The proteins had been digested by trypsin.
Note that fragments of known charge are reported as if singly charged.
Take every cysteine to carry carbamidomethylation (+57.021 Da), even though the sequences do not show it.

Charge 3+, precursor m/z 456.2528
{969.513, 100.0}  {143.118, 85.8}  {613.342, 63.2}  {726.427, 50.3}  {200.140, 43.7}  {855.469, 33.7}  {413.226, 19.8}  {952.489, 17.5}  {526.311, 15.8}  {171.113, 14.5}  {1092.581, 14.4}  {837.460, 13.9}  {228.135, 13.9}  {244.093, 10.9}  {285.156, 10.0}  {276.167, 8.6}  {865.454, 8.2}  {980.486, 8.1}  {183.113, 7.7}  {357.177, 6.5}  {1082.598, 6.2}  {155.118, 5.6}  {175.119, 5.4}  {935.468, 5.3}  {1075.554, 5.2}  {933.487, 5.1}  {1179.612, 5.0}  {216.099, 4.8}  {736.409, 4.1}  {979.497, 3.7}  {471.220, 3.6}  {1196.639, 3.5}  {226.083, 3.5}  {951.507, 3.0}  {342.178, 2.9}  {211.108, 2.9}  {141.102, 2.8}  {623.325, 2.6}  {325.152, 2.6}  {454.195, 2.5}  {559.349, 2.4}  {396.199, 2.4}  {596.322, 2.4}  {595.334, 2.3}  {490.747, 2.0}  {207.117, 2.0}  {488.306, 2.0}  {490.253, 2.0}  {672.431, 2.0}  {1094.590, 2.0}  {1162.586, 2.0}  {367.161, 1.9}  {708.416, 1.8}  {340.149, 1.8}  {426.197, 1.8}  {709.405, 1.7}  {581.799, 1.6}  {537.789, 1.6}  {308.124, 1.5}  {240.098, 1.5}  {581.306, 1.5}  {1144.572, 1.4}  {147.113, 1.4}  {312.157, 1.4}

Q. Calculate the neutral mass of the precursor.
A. Applying (m/z − 1.00728) × 3 yields 1365.737 Da.

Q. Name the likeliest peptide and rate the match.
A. GININELSLHTR, probability 99%

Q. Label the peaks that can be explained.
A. 969.51 -> y8, 143.12 -> a2, 613.34 -> y5, 726.43 -> y6, 200.14 -> IN-CO internal, 855.47 -> y7, 413.23 -> y3, 952.49 -> y8-NH3, 526.31 -> y4, 171.11 -> b2, 837.46 -> y7-H2O, 228.14 -> IN internal, 244.09 -> NE internal, 285.16 -> b3, 276.17 -> y2, 357.18 -> INE internal, 1082.60 -> y9, 175.12 -> y1, 1179.61 -> y10-NH3, 216.10 -> NE-CO internal, 471.22 -> NINE internal, 1196.64 -> y10, 226.08 -> NE-H2O internal, 951.51 -> y8-H2O, 342.18 -> NIN internal, 396.20 -> y3-NH3, 596.32 -> y5-NH3, 595.33 -> y5-H2O, 207.12 -> y3^2, 708.42 -> y6-H2O, 709.41 -> y6-NH3, 537.79 -> b10-NH3^2